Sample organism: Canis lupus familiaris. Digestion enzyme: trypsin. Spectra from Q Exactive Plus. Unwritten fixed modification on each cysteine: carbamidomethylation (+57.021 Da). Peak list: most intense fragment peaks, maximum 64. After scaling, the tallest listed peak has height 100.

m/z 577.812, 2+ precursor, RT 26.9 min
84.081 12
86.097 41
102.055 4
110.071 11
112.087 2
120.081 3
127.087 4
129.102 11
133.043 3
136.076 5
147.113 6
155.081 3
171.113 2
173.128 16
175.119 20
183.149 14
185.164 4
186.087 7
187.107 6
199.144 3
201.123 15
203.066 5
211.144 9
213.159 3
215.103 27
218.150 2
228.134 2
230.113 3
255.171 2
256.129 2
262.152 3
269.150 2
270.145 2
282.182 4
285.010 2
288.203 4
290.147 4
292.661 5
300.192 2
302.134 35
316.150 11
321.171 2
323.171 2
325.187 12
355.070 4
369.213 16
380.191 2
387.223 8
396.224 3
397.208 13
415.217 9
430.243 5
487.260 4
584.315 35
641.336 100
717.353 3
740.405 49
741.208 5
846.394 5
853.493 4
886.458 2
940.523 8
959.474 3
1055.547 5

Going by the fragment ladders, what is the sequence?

The precursor has m/z 577.812 and charge 2+, which gives a neutral mass of 1153.609 Da.

y ladder as read from the C-terminus, with water plus a proton (19.018) as the base:
y1 175.119: +156.101 = R
y2 262.152: +87.033 = S
y4 430.243: +168.091 = perhaps A + P (order unknown)
y5 487.260: +57.017 = G
y6 584.315: +97.055 = P
y7 641.336: +57.021 = G
y8 740.405: +99.069 = V
y9 853.493: +113.088 = L/I
y10 940.523: +87.030 = S
y11 1055.547: +115.024 = D
Taking the last y ion from MH+ leaves 99.07 = V

b series | from N-terminus | start H+ (1.007):
b2 215.103: +214.096 = perhaps D + V (order unknown)
b3 302.134: +87.031 = S
b4 415.217: +113.083 = L/I

Partial sequence: VDSLVGPG[gap 168.091]SR. Each L may be isoleucine.

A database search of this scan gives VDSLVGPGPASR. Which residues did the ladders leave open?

PA weighs 168.090, for the gap of 168.091.
Calculated mass 1153.609 Da; observed 1153.609 Da.

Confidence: confident
What each peak is:
ion	m/z
y1+ +R	175.12
y2+ +S	262.15
y4+ +PA	430.24
y5+ +G	487.26
y6+ +P	584.32
y6++	292.66
y7+ +G	641.34
y7++	321.17
y8+ +V	740.41
y9+ +L	853.49
y10+ +S	940.52
y11+ +D	1055.55
b2+ +VD	215.10
b3+ +S	302.13
b4+ +L	415.22
b4-H2O+	397.21
a2+	187.11
a4+	387.22
int(GP-CO)	127.09
int(GP)	155.08
int(SL-CO)	173.13
int(LV-CO)	185.16
int(SL)	201.12
int(DS)	203.07
int(LV)	213.16
int(PAS)	256.13
int(SLV-H2O)	282.18
int(SLV)	300.19
int(DSL)	316.15
int(PGPA)	323.17
imm. L/I	86.10
imm. R-NH3	112.09